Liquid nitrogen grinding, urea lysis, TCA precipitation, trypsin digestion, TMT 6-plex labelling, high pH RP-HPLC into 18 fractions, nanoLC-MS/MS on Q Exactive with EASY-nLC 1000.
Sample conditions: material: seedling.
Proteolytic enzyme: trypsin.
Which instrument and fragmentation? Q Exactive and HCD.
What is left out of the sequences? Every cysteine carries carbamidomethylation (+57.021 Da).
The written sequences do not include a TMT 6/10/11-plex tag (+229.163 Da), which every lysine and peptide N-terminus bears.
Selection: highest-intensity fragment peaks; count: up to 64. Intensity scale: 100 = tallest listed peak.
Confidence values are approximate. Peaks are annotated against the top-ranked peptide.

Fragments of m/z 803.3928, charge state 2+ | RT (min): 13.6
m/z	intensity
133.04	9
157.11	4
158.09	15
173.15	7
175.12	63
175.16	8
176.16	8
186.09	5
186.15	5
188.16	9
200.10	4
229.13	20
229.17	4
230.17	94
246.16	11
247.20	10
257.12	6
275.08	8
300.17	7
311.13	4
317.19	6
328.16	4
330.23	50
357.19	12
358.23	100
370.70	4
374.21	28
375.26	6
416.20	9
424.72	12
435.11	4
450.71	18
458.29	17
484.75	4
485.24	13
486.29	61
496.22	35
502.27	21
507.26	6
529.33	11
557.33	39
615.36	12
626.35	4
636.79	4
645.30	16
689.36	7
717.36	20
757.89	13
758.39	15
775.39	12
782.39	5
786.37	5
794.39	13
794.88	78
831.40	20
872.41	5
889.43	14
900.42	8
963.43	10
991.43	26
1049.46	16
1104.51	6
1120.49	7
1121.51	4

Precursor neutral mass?
1604.771 Da; that is (m/z − 1.00728) times 2.

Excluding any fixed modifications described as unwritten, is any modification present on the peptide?
None to report.

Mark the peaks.
133.04: Imm-C(cam)
157.11: y1-H2O
158.09: y1-NH3
175.12: y1
186.09: int(QG)
200.10: int(QA)
229.13: y2-NH3
230.17: cleaved tag
246.16: y2
257.12: int(QGA)
275.08: int(CN)
300.17: y3-NH3
317.19: y3
328.16: int(QGAA)
330.23: a1
357.19: y4-NH3
358.23: b1
374.21: y4
435.11: int(CNC)
458.29: a2
485.24: y5-NH3
486.29: b2
502.27: y5
529.33: a3
557.33: b3
615.36: y6
689.36: a4
717.36: b4
775.39: y7
794.39: parent-H2O(2+)
794.88: parent-NH3(2+)
831.40: b5
872.41: y8-NH3
889.43: y8
963.43: a6
991.43: b6
1049.46: y9
1104.51: b7
1120.49: y10

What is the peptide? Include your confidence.
QQACNCIQGAAR
P(correct): 99%
Alternatives: n/a

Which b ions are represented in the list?
b1, b2, b3, b4, b5, b6 and b7.

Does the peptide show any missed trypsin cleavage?
No, none.